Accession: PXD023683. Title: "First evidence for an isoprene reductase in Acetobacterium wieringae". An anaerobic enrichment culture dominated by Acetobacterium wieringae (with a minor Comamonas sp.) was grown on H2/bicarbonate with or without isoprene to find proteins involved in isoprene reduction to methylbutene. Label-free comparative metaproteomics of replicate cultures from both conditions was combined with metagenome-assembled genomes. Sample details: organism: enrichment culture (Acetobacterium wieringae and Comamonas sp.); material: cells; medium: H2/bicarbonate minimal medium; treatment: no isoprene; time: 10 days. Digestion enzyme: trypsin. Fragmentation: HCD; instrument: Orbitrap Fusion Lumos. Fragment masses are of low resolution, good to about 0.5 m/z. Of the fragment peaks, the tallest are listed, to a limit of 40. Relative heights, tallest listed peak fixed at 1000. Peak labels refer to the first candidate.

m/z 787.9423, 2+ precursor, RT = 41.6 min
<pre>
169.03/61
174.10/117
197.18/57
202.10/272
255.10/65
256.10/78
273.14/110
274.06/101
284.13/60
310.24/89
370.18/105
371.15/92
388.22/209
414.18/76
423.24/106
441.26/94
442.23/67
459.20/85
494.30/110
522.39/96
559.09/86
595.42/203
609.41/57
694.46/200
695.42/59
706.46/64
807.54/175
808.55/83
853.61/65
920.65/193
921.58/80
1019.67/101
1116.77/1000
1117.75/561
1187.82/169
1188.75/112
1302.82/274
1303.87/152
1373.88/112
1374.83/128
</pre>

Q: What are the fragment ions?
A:
m/z 174.10: a2
m/z 202.10: b2
m/z 255.10: b3-18
m/z 256.10: b3-17
m/z 273.14: b3
m/z 370.18: b4-18
m/z 388.22: b4
m/z 441.26: b5-18
m/z 459.20: b5
m/z 494.30: y4
m/z 559.09: y10^2+
m/z 595.42: y5
m/z 694.46: y6
m/z 695.42: y6 iso1
m/z 807.54: y7
m/z 808.55: y7 iso1
m/z 853.61: a9
m/z 920.65: y8
m/z 921.58: y8 iso1
m/z 1019.67: y9
m/z 1116.77: y10
m/z 1117.75: y10 iso1
m/z 1187.82: y11
m/z 1188.75: y11 iso1
m/z 1302.82: y12
m/z 1303.87: y12 iso1
m/z 1373.88: y13

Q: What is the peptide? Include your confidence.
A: NSADAPVLIVTTFVK
Assignment confidence: confident

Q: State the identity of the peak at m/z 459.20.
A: m/z 459.20 corresponds to b5, i.e. the first 5 residues (NSADA), charge 1+.